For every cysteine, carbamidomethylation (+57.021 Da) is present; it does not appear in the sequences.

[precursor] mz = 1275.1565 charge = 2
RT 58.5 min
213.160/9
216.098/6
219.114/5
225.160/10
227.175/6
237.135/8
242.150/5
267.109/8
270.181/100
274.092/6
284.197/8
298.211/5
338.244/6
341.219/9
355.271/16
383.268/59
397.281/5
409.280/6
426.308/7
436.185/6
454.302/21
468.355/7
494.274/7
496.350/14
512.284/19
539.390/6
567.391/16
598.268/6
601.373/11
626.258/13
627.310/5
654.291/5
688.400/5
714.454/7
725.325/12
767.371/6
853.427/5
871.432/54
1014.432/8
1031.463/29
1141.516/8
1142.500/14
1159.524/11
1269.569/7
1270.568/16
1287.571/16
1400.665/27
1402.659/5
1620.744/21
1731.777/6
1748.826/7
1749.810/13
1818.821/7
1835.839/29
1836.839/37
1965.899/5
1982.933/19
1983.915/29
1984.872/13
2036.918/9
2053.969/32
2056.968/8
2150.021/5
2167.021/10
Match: unidentified
Measured neutral mass: 2548.298 Da

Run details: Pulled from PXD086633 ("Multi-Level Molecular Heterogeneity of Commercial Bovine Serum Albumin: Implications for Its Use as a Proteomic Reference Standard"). The sample was prepared from Bos taurus. The sample: material: commercial serum albumin preparation; commercial source: Merck-Sigma; extract: reduced, carbamidomethylated, trypsin digest. Digestion protease: trypsin. Spectra were recorded on Q Exactive using HCD fragmentation.